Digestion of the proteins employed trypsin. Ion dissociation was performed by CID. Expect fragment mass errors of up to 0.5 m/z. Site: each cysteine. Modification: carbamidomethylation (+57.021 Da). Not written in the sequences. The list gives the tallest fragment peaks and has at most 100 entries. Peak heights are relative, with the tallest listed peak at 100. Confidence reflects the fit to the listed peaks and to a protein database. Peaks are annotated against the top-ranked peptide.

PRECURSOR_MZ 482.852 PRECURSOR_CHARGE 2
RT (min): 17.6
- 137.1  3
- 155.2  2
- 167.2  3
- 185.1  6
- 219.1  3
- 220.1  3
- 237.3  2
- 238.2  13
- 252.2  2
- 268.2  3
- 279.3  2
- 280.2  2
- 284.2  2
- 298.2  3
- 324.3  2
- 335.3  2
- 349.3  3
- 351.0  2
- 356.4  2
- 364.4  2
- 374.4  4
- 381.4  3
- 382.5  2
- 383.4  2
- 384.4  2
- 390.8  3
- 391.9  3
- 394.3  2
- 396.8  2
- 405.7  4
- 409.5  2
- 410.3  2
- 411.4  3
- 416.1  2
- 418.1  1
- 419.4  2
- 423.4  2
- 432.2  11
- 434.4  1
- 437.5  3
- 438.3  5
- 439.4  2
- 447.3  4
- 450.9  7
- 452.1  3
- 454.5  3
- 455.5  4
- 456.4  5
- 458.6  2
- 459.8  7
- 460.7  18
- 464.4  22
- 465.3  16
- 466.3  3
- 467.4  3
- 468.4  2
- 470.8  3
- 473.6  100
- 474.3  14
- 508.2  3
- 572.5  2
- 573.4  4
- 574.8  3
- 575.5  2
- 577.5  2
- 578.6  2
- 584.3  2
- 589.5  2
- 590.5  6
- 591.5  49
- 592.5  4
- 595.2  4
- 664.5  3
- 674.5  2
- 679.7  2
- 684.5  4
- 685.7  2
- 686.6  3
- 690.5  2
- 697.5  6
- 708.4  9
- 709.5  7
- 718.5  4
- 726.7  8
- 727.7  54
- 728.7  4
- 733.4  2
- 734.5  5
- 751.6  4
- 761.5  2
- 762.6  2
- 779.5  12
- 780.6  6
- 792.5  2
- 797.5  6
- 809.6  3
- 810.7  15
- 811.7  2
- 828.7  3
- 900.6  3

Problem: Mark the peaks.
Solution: 220.1 = b2-H2O, 238.2 = b2, 268.2 = y2, 374.4 = b3, 381.4 = y3, 432.2 = y7++, 473.6 = p-H2O++, 591.5 = y5, 592.5 = y5 iso1, 697.5 = b6, 727.7 = y6, 728.7 = y6 iso1, 810.7 = b7, 811.7 = b7 iso1

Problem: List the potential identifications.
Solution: TK(+8.01)K(+8.01)PILLK(+8.01)
How sure: 99%
Runners-up: none

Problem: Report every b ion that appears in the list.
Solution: b2, b3, b6 and b7.

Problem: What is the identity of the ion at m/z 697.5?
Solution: The m/z 697.5 peak is b6, meaning the first 6 residues (TKKPIL), charge 1+.

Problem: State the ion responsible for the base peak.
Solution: mz=473.6; ion=p-H2O++; description=the whole peptide after loss of water

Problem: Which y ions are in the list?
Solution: y2, y3, y5, y6 and y7.